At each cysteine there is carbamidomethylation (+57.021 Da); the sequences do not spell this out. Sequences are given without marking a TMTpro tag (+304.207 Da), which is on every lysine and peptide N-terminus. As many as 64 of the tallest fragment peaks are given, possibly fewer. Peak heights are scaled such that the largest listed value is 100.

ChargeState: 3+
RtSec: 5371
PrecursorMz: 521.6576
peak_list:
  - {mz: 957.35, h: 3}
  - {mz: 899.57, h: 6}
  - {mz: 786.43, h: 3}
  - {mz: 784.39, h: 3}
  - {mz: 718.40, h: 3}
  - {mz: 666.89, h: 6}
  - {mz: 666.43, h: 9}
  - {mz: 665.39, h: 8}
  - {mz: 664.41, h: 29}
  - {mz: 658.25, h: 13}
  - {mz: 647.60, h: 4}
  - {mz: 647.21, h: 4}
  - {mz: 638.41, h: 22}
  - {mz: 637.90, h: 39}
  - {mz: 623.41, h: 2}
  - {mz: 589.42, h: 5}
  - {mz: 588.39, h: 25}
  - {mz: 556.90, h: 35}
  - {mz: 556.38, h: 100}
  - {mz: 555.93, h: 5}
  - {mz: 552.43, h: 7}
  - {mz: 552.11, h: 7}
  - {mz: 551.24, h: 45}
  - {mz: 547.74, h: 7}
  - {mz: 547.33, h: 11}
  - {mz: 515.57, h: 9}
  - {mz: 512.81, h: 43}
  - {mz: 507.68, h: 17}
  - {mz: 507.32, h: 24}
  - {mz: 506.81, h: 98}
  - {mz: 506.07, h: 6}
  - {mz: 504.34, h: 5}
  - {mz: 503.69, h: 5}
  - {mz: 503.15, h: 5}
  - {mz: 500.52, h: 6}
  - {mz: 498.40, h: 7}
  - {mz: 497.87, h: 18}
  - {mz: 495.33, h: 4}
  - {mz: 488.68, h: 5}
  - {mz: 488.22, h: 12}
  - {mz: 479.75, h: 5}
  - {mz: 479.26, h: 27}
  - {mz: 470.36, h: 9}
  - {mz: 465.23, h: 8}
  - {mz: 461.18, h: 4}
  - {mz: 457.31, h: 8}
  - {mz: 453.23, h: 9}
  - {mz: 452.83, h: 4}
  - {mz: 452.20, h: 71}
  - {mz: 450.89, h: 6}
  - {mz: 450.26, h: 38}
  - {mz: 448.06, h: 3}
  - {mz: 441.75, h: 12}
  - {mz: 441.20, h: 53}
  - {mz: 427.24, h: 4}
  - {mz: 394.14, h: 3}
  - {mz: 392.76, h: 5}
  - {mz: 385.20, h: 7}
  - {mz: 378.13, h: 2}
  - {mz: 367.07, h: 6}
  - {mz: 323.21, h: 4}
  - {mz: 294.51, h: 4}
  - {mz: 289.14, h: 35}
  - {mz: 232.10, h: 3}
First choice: VLAPTLLVYGGR 99%
PTMs: only the fixed ones; Intensity explained: 65%; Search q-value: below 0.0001; Protein match: N-formylglutamate deformylase (KY5_5280, A0A291QFG4); Location: 255-266; Taxon: Streptomyces formicae; Order not shown by the fragments: V1-A3, P4-T5, G11-R12
Identified fragments: 232.10 -> y2, 289.14 -> y3, 441.20 -> b6-18(2+), 450.26 -> b6(2+), 452.20 -> y4, 479.26 -> y9-18(2+), 488.22 -> y9(2+), 497.87 -> b7-18(2+), 506.81 -> b7(2+), 547.33 -> b8-18(2+), 551.24 -> y5, 552.11 -> y5 M+1, 556.38 -> b8(2+), 588.39 -> b3, 589.42 -> b3 M+1, 637.90 -> b9(2+), 664.41 -> y6, 665.39 -> y6 M+1, 666.43 -> b10(2+), 786.43 -> b5, 899.57 -> b6

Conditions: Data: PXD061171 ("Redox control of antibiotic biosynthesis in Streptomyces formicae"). The origin of the sample is Streptomyces formicae. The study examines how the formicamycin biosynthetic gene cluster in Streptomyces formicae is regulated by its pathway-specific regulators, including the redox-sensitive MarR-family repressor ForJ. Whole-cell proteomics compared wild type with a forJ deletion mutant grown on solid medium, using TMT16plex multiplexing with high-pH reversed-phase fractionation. Experimental condition: material: whole-cell biomass; medium: SFM agar; time: 5 days growth. Protein cleavage by trypsin. The fragmentation method was CID, and the measurements were made on Orbitrap Eclipse. Fragment m/z values are accurate only to about 0.5.